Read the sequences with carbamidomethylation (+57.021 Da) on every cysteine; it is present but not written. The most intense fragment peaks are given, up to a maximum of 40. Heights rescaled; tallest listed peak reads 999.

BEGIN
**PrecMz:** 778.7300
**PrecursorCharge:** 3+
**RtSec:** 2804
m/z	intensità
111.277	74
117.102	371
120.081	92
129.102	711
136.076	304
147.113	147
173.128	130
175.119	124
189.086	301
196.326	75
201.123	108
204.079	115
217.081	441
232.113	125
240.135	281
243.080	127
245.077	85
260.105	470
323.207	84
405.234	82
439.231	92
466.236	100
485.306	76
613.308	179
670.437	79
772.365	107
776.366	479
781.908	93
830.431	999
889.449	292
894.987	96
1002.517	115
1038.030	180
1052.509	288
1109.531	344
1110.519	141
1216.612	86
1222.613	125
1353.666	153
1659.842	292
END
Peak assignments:
  175.119 y1
  466.236 y3
  613.308 y4
  776.366 y5
  889.449 y6
  1052.509 y7
  1109.531 y8
  1222.613 y9
  781.908 y12^2
  1659.842 y13
  830.431 y13^2
  1002.517 y16^2
  1038.030 y17^2
  260.105 b2
  772.365 b7
  232.113 a2
  189.086 internal SE-CO
  217.081 internal SE
  323.207 internal KPP
  120.081 Imm-F
  136.076 Imm-Y
Matches:
1. VCASEKPPKDLGYIYFYQR, 90%
PTMs: only the fixed ones
Chemical formula: C108H160N26O30S
Matched intensity: 65%
Cleavages seen: 12 of 18
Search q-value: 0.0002
Protein match: Ubiquitin carboxyl-terminal hydrolase 5 (USP5, P45974)
Protein positions: 837-855
Residues the ladder does not order: V1-C2, S4-K6, P8-D10, Y17-Q18

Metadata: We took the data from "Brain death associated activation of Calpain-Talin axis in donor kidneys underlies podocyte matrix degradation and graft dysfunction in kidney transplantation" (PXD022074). The origin of the sample is Homo sapiens. Conditions of this sample: run type: fraction series; material: kidney cortex biopsy, pooled; fraction: gel slice 08. Cleaved with trypsin. Data were collected on Q Exactive HF.